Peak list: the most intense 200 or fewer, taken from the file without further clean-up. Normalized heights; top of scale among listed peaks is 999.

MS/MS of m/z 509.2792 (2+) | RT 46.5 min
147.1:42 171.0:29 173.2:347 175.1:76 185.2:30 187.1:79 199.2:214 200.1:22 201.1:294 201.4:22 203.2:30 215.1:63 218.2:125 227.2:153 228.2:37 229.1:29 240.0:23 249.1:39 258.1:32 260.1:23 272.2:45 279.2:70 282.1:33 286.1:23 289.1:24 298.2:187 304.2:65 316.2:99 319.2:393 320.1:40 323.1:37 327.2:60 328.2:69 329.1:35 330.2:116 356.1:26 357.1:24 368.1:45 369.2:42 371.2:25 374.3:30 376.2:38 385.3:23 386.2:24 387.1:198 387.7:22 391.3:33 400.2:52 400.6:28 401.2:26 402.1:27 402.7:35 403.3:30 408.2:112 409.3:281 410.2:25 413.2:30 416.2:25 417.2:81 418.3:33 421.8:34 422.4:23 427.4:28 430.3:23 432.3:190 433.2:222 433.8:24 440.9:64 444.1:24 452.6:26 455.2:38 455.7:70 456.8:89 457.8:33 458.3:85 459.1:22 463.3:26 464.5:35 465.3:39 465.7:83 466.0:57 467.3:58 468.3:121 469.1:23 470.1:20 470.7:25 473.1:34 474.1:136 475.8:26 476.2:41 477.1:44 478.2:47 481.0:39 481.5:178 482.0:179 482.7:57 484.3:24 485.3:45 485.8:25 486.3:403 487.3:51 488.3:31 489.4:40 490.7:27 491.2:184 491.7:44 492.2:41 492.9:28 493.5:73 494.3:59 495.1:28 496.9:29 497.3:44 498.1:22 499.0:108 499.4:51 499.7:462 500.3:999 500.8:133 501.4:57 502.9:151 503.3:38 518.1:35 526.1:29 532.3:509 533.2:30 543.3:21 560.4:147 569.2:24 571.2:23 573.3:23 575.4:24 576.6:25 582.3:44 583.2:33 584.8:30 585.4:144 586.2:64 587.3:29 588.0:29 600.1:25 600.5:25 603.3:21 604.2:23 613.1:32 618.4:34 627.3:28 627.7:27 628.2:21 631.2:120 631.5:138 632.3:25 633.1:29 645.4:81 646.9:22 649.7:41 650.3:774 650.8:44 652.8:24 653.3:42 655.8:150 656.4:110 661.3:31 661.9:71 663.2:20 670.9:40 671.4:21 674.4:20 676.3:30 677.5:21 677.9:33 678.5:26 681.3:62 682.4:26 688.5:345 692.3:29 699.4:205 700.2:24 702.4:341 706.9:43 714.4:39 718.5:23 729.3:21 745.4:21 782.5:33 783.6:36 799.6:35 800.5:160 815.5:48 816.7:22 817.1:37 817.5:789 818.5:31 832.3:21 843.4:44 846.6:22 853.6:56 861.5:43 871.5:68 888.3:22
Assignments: 218.2 y2+ +AK, 319.2 y3+ +T, 432.3 y4+ +L, 560.4 y5+ +Q, 688.5 y6+ +Q, 817.5 y7+ +E, 409.3 y7++, 201.1 b2+ +SL, 330.2 b3+ +E, 458.3 b4+ +Q, 699.4 b6+ +QL, 800.5 b7+ +T, 871.5 b8+ +A, 173.2 a2+, 500.3 p-H2O++, 459.1 b4+ M+1, 700.2 b6+ M+1, 818.5 y7+ M+1
Leading candidate: SLEQQLTAK
Posterior probability: 99%
Modified residues: none
Elemental formula: C43H76N12O16
Error: -6.3 ppm
Share of listed intensity explained: 29%
Cleavages seen: 7 of 8
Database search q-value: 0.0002
Source protein: Uncharacterized protein (AB1Y20_014371, A0AB34IFM1)
Organism: Prymnesium parvum

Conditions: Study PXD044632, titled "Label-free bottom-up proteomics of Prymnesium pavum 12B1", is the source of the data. organism=Prymnesium parvum. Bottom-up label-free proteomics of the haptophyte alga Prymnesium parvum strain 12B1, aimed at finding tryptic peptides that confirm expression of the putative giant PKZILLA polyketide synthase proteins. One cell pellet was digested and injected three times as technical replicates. Sample details: strain: 12B1; material: lyophilized cell pellet; extract: tryptic peptides (urea/SDS lysate). Enzyme: trypsin. Tandem mass spectra were obtained on Orbitrap Fusion by means of CID fragmentation. Fragments were measured at unit resolution, so match them within 0.5 m/z.